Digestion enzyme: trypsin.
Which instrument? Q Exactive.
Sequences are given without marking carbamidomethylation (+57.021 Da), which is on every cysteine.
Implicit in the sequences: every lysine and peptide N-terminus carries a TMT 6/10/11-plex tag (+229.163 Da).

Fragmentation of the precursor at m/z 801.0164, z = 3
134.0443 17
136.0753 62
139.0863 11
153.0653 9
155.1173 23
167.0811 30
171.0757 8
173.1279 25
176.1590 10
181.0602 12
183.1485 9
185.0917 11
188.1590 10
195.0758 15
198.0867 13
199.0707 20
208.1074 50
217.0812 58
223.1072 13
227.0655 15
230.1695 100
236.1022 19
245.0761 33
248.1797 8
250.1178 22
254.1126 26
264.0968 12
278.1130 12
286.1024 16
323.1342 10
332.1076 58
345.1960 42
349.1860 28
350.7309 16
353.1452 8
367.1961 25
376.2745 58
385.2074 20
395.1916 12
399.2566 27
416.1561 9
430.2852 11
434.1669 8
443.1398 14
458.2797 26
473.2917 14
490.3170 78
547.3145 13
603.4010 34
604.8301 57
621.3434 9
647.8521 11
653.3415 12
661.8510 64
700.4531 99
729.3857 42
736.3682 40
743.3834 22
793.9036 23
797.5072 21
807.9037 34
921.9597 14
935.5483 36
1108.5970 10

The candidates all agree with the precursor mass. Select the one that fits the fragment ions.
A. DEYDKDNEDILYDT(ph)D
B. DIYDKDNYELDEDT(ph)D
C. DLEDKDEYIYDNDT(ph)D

Best fit: B
b and y ions that find a matching peak: 2 for A, 11 for B and 3 for C.

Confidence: high, 99%
Ions assigned: y1 at 134.0443; immonium Y at 136.0753; y2-H3PO4 at 217.0812; tag ion at 230.1695; y3-H3PO4 at 332.1076; b1 at 345.1960; a2 at 430.2852; b2 at 458.2797; b5++ at 547.3145; b6++ at 604.8301; b3 at 621.3434; b7-NH3++ at 653.3415; b7++ at 661.8510; b4 at 736.3682; b8++ at 743.3834; b9++ at 807.9037; b11++ at 921.9597